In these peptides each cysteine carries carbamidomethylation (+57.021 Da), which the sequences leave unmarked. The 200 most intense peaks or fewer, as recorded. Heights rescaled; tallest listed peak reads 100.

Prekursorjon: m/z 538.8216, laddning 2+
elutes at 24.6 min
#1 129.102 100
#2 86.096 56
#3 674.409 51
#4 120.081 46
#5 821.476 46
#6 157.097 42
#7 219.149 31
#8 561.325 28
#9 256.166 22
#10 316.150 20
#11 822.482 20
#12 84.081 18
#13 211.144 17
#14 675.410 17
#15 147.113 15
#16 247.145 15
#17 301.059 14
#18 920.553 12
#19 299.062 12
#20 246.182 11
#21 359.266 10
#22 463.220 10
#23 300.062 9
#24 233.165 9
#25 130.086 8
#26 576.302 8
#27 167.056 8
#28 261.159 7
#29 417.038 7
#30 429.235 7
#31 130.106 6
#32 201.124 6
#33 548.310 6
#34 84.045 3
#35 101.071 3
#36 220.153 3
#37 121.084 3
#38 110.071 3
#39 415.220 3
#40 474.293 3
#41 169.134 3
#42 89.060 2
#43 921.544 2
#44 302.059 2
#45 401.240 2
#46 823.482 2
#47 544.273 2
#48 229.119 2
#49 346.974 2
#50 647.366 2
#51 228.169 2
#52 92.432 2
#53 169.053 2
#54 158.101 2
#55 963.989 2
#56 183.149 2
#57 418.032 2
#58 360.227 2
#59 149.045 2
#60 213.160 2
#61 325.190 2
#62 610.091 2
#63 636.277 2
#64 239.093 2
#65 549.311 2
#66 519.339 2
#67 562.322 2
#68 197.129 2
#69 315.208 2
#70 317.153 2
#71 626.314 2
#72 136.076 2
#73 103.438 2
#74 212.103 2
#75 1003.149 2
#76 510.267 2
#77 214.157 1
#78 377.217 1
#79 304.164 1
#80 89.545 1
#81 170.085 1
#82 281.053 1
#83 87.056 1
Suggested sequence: GVVFLSDLVK
Reliability: very high
Modified residues: none | Theoretical neutral mass: 1075.6277 Da | Precursor error: +0.8 ppm | Share of listed intensity explained: 80% | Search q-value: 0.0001 | Order taken from the database: G1-V2
Labelled peaks:
147.113 → y1
246.182 → y2
359.266 → y3
474.293 → y4
561.325 → y5
674.409 → y6
821.476 → y7
920.553 → y8
157.097 → b2
256.166 → b3
130.086 → y1-NH3
129.102 → a2
228.169 → a3
201.124 → internal-LS
213.160 → internal-LV
219.149 → internal-VF-CO
229.119 → internal-DL
233.165 → internal-FL-CO
247.145 → internal-VF
261.159 → internal-FL
316.150 → internal-LSD
360.227 → internal-VFL
415.220 → internal-SDLV
429.235 → internal-LSDL
463.220 → internal-FLSD
84.081 → K-NH3 immonium
86.096 → L/I immonium
120.081 → F immonium
121.084 → F immonium isotope
130.106 → a2 isotope
158.101 → b2 isotope
220.153 → internal-VF-CO isotope
317.153 → internal-LSD isotope
675.410 → y6 isotope
822.482 → y7 isotope
823.482 → y7 2nd isotope

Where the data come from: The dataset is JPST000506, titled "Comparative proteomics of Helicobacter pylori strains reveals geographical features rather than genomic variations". Proteins were subjected to digestion with trypsin.